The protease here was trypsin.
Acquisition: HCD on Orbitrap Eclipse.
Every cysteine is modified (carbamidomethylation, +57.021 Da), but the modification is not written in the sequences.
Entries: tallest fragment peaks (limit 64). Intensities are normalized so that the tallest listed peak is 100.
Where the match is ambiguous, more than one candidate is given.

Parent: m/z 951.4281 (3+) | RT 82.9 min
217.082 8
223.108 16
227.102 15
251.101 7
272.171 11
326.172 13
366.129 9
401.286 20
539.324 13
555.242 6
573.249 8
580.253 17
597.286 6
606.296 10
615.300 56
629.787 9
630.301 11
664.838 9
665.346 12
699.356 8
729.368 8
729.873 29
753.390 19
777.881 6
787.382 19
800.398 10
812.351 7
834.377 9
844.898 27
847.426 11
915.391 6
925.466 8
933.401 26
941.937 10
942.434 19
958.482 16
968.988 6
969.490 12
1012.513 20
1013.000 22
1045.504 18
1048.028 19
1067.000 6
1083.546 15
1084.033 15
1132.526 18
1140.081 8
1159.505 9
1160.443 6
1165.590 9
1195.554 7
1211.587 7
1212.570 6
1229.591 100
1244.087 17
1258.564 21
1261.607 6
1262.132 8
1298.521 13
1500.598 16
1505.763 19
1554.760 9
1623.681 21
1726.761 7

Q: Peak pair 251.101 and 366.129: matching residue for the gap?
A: Measured gap 115.028 versus residue mass 115.027: a match to aspartate (D).

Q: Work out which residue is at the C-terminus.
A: Arginine (R)

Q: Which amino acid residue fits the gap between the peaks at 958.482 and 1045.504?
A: Subtraction gives 87.022, which matches the residue mass of serine (S) (87.032).

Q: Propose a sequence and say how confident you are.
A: {"SYDPPCPGHWTPEVPSSGTTCPGLPR": "very high"}

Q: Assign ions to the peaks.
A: 223.108 a2, 227.102 int. PE, 251.101 b2, 272.171 y2, 326.172 int. PEV, 366.129 b3, 539.324 y5, 597.286 int. PEVPSS, 606.296 y12-H2O++, 615.300 y12++, 664.838 y13++, 665.346 y13++ 13C, 699.356 y6, 729.368 y14++, 777.881 y15++, 800.398 y7, 812.351 b14++, 958.482 y9, 1045.504 y10, 1067.000 y20++, 1132.526 y11, 1195.554 y22++, 1211.587 y12-H2O, 1212.570 y12-NH3, 1229.591 y12, 1244.087 y23++, 1298.521 b11, 1554.760 y15, 1623.681 b14